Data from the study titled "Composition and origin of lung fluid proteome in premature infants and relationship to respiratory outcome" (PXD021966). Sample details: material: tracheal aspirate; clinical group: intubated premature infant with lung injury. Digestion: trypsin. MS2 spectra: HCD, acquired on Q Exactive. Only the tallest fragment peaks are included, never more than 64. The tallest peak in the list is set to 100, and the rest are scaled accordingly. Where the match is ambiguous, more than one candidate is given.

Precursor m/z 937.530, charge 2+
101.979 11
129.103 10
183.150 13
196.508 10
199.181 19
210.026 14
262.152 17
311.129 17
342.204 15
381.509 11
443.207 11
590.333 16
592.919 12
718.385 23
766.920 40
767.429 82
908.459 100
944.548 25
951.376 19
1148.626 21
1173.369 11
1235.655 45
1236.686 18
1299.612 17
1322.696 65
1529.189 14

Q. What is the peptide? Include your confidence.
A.
  ILDPISSGFLLQSQLSR	99%

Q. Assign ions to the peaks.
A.
1322.696,y12
1235.655,y11
766.920,y14(2+)
944.548,y8
718.385,y6
1148.626,y10
199.181,a2
262.152,y2
590.333,y5
342.204,b3

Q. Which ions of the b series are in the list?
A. b3.

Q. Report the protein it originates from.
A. Uncharacterized protein C1orf87 (C1orf87, Q8N0U7), residues 204 to 220.

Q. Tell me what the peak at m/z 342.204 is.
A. m/z 342.204, ion b3, the first 3 residues (ILD), charge 1+.

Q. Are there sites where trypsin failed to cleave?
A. No missed cleavages.